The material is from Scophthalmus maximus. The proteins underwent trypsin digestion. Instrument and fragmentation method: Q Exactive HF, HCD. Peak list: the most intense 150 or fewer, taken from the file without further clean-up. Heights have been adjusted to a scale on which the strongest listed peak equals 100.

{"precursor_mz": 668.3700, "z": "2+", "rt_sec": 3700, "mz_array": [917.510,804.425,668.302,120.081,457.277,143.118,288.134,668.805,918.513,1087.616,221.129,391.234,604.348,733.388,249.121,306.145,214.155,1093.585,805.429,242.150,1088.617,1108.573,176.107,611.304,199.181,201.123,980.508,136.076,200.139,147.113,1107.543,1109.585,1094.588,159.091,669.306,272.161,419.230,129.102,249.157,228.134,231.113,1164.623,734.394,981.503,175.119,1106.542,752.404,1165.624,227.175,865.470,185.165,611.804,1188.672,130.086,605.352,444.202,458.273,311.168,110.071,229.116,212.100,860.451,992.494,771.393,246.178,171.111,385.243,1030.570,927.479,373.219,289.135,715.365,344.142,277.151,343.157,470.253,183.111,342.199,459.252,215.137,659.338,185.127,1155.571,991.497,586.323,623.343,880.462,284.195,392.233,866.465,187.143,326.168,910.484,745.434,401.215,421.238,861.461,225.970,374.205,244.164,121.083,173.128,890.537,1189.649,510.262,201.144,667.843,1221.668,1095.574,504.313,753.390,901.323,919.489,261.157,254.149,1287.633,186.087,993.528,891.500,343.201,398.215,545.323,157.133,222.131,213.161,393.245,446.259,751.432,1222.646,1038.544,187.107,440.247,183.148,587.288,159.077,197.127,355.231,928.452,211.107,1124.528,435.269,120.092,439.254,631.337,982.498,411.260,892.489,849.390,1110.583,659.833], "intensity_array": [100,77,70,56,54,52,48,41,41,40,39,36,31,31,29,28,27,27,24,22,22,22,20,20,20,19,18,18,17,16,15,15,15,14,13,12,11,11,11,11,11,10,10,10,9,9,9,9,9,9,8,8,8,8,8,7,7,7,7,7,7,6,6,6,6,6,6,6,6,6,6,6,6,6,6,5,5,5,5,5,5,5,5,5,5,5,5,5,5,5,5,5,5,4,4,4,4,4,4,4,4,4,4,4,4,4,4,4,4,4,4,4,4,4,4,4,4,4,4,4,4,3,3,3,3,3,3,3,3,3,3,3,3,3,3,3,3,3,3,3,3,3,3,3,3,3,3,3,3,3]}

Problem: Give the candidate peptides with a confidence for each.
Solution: FTGILAEFPNVK (confidence 99%)

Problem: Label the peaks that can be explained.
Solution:
y8: 917.510
y7: 804.425
immonium F: 120.081
y4: 457.277
internal-GI-CO: 143.118
b3-H2O: 288.134
y8 13C: 918.513
y10: 1087.616
a2: 221.129
a4: 391.234
y5: 604.348
y6: 733.388
b2: 249.121
b3: 306.145
y7 13C: 805.429
y10 13C: 1088.617
internal-IL-CO: 199.181
y1: 147.113
internal-TGI: 272.161
b4: 419.230
y1-H2O: 129.102
b2-H2O: 231.113
y6 13C: 734.394
internal-IL: 227.175
y11: 1188.672
y1-NH3: 130.086
y5 13C: 605.352
y2: 246.178
internal-GI: 171.111
internal-TGIL: 385.243
b3-H2O 13C: 289.135
y8(2+): 459.252
internal-LA: 185.127
y11-NH3(2+): 586.323
internal-GIL: 284.195
b4-H2O: 401.215
immonium F 13C: 121.083
internal-TGI-H2O: 254.149
internal-LA-CO: 157.133
a2 13C: 222.131
y4-NH3: 440.247
internal-TG: 159.077

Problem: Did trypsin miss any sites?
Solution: None were missed.

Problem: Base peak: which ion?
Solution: The peak at m/z 917.510 belongs to y8, i.e. the last 8 residues (LAEFPNVK), charge 1+.

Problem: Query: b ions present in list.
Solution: b2, b3 and b4.